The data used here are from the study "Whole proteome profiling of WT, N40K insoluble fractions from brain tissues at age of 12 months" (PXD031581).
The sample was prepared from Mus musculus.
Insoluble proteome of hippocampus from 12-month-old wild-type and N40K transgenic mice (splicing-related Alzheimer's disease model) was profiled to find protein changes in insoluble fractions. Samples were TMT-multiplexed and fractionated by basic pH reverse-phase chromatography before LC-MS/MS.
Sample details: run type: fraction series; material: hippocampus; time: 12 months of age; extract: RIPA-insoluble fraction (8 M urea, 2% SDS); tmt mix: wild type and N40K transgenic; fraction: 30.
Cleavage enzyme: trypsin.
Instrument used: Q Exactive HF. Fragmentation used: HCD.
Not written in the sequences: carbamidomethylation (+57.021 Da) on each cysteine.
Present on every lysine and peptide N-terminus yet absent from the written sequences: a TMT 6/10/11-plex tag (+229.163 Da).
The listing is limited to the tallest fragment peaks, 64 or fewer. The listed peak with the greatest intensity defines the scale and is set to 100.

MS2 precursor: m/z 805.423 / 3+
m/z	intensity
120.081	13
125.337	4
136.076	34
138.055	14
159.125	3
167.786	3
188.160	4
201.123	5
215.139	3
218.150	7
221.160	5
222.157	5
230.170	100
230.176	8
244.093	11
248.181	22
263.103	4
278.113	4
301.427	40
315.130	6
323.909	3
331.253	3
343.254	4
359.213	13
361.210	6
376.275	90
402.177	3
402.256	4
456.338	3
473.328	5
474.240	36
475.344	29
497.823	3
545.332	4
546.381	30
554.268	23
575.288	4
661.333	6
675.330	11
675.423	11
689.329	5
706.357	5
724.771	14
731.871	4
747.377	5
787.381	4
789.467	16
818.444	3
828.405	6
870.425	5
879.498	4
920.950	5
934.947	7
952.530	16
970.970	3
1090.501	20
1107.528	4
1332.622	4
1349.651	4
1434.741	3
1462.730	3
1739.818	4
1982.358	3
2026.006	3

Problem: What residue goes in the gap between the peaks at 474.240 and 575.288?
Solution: The peaks are 101.048 apart, matching threonine (T) with residue mass 101.048.

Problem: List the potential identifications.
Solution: EDTNRFDLELYNEAVK 99%

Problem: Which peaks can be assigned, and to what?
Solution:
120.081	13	immonium F
125.337	4	unknown
136.076	34	immonium Y
138.055	14	unknown
159.125	3	unknown
167.786	3	unknown
188.160	4	unknown
201.123	5	unknown
215.139	3	unknown
218.150	7	unknown
221.160	5	unknown
222.157	5	unknown
230.170	100	cleaved tag
230.176	8	unknown
244.093	11	internal-NE
248.181	22	unknown
263.103	4	internal-FD
278.113	4	internal-YN
301.427	40	unknown
315.130	6	internal-NEA
323.909	3	unknown
331.253	3	unknown
343.254	4	unknown
359.213	13	b1
361.210	6	unknown
376.275	90	y1
402.177	3	unknown
402.256	4	unknown
456.338	3	unknown
473.328	5	unknown
474.240	36	b2
475.344	29	y2
497.823	3	unknown
545.332	4	unknown
546.381	30	y3
554.268	23	b7^2
575.288	4	b3
661.333	6	a4
675.330	11	b9^2
675.423	11	y4
689.329	5	b4
706.357	5	unknown
724.771	14	unknown
731.871	4	b10^2
747.377	5	unknown
787.381	4	unknown
789.467	16	y5
818.444	3	unknown
828.405	6	b5-NH3
870.425	5	b12^2
879.498	4	unknown
920.950	5	unknown
934.947	7	b13^2
952.530	16	y6
970.970	3	unknown
1090.501	20	b7-NH3
1107.528	4	b7
1332.622	4	b9-NH3
1349.651	4	b9
1434.741	3	a10
1462.730	3	b10
1739.818	4	unknown
1982.358	3	unknown
2026.006	3	unknown

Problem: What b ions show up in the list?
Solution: b1, b2, b3, b4, b7, b9, b10, b12 and b13.

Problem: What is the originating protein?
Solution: Replication protein A 14 kDa subunit (Rpa3, Q9CQ71), residues 89 to 104.